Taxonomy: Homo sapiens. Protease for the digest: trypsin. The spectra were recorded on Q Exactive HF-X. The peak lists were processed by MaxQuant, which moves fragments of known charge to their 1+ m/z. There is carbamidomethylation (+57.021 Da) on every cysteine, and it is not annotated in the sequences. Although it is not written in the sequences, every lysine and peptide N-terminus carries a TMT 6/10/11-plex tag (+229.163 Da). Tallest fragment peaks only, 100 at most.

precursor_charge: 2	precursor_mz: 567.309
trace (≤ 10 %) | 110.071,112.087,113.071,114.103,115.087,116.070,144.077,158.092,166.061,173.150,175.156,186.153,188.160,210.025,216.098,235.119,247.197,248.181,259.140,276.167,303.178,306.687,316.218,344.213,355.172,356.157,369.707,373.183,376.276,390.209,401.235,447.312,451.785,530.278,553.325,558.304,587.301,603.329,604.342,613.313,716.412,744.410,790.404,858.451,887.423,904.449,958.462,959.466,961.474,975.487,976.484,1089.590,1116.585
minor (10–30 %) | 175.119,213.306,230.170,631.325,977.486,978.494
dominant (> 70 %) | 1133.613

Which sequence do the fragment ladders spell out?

For precursor m/z 567.309 and charge 2+: neutral mass 1132.603 Da.

y ions read from the C-terminal end; the starting point is water plus a proton (19.018):
y1 175.119: +156.101 = R
y2 276.167: +101.048 = T
y3 390.209: +114.042 = N
y5 604.342: +214.133 = possibly L/I + T (order not shown)
y(n) 790.404: +186.062 = possibly W, or A + D, or E + G (order not shown)
Interval from the last y ion to the full peptide (MH+): 343.21 = N with the terminal +229.16

Starting from a proton (1.007), the b series reads from the N-terminus:
b1 344.213: +343.206 = N with the terminal +229.16
b2 401.235: +57.022 = G
b3 530.278: +129.043 = E
b4 631.325: +101.047 = T
b5 744.410: +113.085 = L/I
b6 858.451: +114.041 = N
What remains between the final b ion and the whole peptide (MH+, less water)? 257.15 = possibly R + T (order not shown)

The assignment is NGETINTR, and calculation gives its mass as 1132.604 Da. Note that the steps do not separate L from I.

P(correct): 99%
Marked peaks: 175.119 = y1, 276.167 = y2, 390.209 = y3, 604.342 = y5, 790.404 = y7, 344.213 = b1, 401.235 = b2, 530.278 = b3, 631.325 = b4, 744.410 = b5, 858.451 = b6, 158.092 = y1-NH3, 259.140 = y2-NH3, 373.183 = y3-NH3, 613.313 = b4-H2O, 316.218 = a1, 603.329 = a4, 716.412 = a5, 558.304 = prec-H2O²⁺, 1133.613 = prec, 112.087 = immonium R-NH3, 230.170 = cleaved tag